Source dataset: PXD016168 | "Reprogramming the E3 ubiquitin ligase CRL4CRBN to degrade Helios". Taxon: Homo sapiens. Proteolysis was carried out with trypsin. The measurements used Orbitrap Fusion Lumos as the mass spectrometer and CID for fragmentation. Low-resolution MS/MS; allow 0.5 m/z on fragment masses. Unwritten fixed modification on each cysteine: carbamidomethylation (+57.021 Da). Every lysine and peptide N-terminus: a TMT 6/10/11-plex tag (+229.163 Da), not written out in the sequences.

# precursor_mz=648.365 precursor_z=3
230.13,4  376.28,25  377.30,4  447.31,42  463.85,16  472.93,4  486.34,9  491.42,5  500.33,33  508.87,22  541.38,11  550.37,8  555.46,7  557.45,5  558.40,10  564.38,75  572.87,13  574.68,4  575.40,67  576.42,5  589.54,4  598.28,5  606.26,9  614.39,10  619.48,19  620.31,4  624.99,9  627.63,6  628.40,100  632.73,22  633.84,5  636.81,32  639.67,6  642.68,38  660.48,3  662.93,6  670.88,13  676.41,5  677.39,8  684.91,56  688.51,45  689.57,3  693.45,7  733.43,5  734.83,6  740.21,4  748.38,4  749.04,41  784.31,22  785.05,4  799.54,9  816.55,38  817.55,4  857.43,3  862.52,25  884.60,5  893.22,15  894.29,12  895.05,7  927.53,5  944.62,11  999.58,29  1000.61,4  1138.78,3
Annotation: {"376.28": "y1 +K", "447.31": "y2 +A", "575.40": "y3 +Q", "688.51": "y4 +L", "816.55": "y5 +Q", "944.62": "y6 +Q", "472.93": "y6^2+", "541.38": "y7^2+ +H", "606.26": "y8^2+ +E", "662.93": "y9^2+ +N", "377.30": "b1 +F", "733.43": "b4 +LEN", "862.52": "b5 +E", "999.58": "b6 +H", "500.33": "b6^2+", "564.38": "b7^2+ +Q", "628.40": "b8^2+ +Q", "684.91": "b9^2+ +L", "749.04": "b10^2+ +Q", "557.45": "y3-H2O", "558.40": "y3-NH3", "799.54": "y5-NH3", "491.42": "b6-H2O^2+", "555.46": "b7-H2O^2+", "619.48": "b3 or b8-H2O^2+", "784.31": "y11^2+ or b11^2+", "642.68": "precursor-H2O^3+", "576.42": "y3 13C", "689.57": "y4 13C", "817.55": "y5 13C", "1000.61": "b6 13C"}
Peptide call: FLENEHQQLQAK
Posterior probability: 0.99
Lower-ranked matches: none close
Formula: C81[13C]8H141N21[15N]2O25
Calculated mass: 1942.0678 Da
Intensity explained: 73%
Cleavages seen: 10 of 11
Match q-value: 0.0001
Protein: TRAF3-interacting JNK-activating modulator (TRAF3IP3, Q9Y228)